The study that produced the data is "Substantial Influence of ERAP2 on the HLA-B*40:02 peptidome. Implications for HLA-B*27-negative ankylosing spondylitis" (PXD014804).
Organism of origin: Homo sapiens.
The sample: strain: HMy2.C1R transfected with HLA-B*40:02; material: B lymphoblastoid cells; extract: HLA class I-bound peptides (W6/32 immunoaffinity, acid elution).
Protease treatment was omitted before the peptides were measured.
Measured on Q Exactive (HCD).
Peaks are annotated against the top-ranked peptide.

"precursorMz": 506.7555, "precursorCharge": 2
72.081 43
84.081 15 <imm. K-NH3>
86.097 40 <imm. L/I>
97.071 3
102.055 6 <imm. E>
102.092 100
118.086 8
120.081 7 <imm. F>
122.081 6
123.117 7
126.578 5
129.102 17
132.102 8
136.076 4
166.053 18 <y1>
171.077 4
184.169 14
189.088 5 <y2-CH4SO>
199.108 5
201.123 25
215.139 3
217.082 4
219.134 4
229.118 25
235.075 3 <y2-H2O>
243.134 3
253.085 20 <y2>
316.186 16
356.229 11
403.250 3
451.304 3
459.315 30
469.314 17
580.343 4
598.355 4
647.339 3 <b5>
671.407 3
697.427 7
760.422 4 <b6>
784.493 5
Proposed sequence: KELEFLSM(ox)
Estimated confidence: very likely, 90%
Modifications: oxidation on M8
Chemical formula: C45H73N9O15S
Theoretical neutral mass: 1011.4947 Da
Share of listed intensity explained: 24%
Cleavages seen: 3 of 7
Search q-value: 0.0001
Taxon: Homo sapiens
Precursor neutral mass: 1011.496 Da
Order taken from the database: K1-F5